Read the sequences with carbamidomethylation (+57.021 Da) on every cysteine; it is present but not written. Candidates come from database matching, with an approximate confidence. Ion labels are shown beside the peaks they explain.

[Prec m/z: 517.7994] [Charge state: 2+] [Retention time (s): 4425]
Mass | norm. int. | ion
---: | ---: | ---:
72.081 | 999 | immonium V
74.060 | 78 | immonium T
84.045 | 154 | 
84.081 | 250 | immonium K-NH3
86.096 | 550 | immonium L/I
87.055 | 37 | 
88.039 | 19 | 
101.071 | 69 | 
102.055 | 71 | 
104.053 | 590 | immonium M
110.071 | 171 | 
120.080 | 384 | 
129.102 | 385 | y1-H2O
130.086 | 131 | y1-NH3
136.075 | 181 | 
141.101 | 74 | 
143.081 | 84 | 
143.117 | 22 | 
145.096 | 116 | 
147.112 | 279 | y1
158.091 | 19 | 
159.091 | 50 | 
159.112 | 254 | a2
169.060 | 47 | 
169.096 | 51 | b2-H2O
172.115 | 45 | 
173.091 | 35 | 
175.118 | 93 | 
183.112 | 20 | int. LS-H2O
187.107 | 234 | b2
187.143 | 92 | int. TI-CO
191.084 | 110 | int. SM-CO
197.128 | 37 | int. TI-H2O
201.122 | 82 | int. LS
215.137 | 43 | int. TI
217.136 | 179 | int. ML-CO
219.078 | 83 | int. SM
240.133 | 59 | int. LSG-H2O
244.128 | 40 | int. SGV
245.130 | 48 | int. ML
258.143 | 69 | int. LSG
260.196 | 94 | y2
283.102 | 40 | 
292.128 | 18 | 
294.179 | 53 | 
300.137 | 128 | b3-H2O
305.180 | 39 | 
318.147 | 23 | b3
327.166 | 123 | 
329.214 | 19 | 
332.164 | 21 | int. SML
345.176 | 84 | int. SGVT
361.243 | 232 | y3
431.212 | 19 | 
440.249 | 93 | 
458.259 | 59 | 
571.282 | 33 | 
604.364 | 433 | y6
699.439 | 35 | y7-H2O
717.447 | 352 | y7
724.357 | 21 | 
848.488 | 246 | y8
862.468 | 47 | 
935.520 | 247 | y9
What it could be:
- VSMLSGVTIK	firm
Mods: none; Mass error: +0.1 ppm; Share of listed intensity explained: 75%; Bond coverage: 7 of 9; Protein: Large ribosomal subunit protein uL6 (MEDL_39267, A0A8S3T6V3); Precursor neutral mass: 1033.584 Da; Order not fixed by the main ion series: S5-V7

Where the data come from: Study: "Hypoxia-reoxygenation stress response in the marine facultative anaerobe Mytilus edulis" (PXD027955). The sample derives from Mytilus edulis. Recorded for this sample: material: digestive gland mitochondria; extract: phosphoprotein enrichment; treatment: hypoxia-reoxygenation (10 min anoxia, 15 min reoxygenation). Enzyme used for proteolysis: trypsin. The instrument in this experiment was Q Exactive.